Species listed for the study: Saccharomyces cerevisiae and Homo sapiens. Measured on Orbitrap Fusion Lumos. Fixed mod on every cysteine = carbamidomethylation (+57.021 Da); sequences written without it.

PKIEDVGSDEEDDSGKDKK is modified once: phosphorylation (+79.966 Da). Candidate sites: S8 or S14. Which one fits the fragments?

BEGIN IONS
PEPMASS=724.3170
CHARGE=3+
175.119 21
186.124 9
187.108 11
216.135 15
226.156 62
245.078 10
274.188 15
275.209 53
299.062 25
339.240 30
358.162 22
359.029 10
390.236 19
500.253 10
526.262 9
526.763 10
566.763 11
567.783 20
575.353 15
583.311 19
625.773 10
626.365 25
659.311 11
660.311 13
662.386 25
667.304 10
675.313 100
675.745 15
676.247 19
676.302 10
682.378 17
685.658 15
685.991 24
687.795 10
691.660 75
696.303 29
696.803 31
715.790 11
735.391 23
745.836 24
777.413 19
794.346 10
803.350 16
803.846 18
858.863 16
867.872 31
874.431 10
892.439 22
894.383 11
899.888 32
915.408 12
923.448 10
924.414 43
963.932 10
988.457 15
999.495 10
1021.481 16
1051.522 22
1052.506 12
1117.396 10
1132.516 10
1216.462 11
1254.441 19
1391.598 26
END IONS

What is seen for y6 at 662.386, y7 at 777.413 and y8 at 892.439 fits S8 and does not fit S14. The answer is S8, corresponding to PKIEDVGS(ph)DEEDDSGKDKK.

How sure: confident, 99%
Assigned peaks: {"275.209": "y2", "390.236": "y3", "575.353": "y5", "662.386": "y6", "777.413": "y7", "892.439": "y8", "1021.481": "y9", "226.156": "b2", "339.240": "b3", "583.311": "b5", "682.378": "b6", "187.108": "y3-NH3^2+", "874.431": "y8-H2O", "1132.516": "y10-H2O", "566.763": "y10-H2O^2+", "1391.598": "y13-H3PO4", "696.303": "y13-H3PO4^2+", "745.836": "y14-H3PO4^2+", "803.350": "y15-H3PO4^2+", "867.872": "y16-H3PO4^2+", "924.414": "y17-H3PO4^2+", "988.457": "y18-H3PO4^2+", "923.448": "b9-H3PO4", "899.888": "b17-H3PO4^2+", "963.932": "b18-H3PO4^2+", "691.660": "parent-H3PO4^3+", "186.124": "internal-GK", "245.078": "internal-ED", "358.162": "internal-IED", "696.803": "y13-H3PO4^2+ isotope", "803.846": "y15-H3PO4^2+ isotope"}